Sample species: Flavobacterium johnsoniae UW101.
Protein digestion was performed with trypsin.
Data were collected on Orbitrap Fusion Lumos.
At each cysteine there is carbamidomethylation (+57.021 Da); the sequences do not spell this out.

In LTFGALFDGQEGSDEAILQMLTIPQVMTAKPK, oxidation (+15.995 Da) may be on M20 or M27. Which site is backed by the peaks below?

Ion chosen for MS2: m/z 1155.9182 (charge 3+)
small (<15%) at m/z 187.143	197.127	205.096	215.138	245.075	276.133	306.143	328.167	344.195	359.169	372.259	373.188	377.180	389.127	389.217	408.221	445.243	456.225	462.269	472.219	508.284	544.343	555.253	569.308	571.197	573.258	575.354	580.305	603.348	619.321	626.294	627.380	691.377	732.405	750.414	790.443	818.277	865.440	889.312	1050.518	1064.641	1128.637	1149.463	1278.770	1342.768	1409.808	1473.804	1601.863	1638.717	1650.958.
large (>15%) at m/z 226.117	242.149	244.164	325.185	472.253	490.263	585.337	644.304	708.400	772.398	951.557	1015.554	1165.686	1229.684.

y9 at 1015.554, y11 at 1229.684 and y12 at 1342.768 can be explained by M27 but not by M20. Assigned site M27: LTFGALFDGQEGSDEAILQMLTIPQVM[Oxidation]TAKPK.

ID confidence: 0.99
Annotated peaks: [(187.143, "a2"), (197.127, "b2-H2O"), (205.096, "int FG"), (215.138, "b2"), (226.117, "int PQ"), (242.149, "int LQ"), (244.164, "y2"), (245.075, "int DE"), (276.133, "int FGA"), (306.143, "int TFG"), (325.185, "int PQV"), (344.195, "b3-H2O"), (372.259, "y3"), (373.188, "int LQM"), (377.180, "int TFGA"), (389.127, "int EGSD"), (389.217, "int FGAL"), (462.269, "a5"), (472.219, "int PQVM[Oxidation]"), (472.253, "b5-H2O"), (490.263, "b5"), (508.284, "y9++"), (544.343, "y5"), (575.354, "a6"), (585.337, "b6-H2O"), (603.348, "b6"), (627.380, "y6-CH4SO"), (644.304, "int PQVM[Oxidation]TA"), (691.377, "y6"), (732.405, "b7-H2O"), (750.414, "b7"), (790.443, "y7"), (865.440, "b8"), (951.557, "y9-CH4SO"), (1015.554, "y9"), (1050.518, "b10"), (1064.641, "y10-CH4SO"), (1128.637, "y10"), (1165.686, "y11-CH4SO"), (1229.684, "y11"), (1278.770, "y12-CH4SO"), (1342.768, "y12"), (1409.808, "y13-CH4SO"), (1473.804, "y13"), (1601.863, "y14"), (1638.717, "b16"), (1650.958, "y15-CH4SO")]